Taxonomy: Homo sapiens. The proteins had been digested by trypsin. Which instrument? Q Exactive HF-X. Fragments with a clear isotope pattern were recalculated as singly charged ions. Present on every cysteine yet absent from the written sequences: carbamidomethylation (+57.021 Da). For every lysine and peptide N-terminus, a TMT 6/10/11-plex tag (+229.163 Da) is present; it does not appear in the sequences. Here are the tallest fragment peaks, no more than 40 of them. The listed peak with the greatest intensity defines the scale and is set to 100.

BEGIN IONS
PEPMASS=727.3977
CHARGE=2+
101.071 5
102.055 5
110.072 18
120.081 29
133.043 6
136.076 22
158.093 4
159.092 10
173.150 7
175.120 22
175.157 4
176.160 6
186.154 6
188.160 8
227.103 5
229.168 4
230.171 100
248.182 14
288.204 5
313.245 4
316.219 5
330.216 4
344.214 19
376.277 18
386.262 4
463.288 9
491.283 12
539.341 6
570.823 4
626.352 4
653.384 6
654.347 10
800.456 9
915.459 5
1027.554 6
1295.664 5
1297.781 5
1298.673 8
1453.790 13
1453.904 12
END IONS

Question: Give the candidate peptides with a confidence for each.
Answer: NFYFNYK - 0.99

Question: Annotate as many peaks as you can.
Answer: 120.081 = immonium F | 136.076 = immonium Y | 230.171 = whole tag | 316.219 = a1 | 344.214 = b1 | 376.277 = y1 | 463.288 = a2 | 491.283 = b2 | 539.341 = y2 | 626.352 = a3 | 653.384 = y3 | 654.347 = b3 | 800.456 = y4 | 915.459 = b5 | 1453.790 = p

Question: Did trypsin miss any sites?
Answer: None.

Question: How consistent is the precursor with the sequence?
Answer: By calculation the m/z is 727.3976, which means an error of +0.1 ppm.

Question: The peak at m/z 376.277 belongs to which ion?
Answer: The peak at m/z 376.277 belongs to y1, i.e. the last residue (K), charge 1+.

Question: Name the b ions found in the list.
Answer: b1, b2, b3 and b5.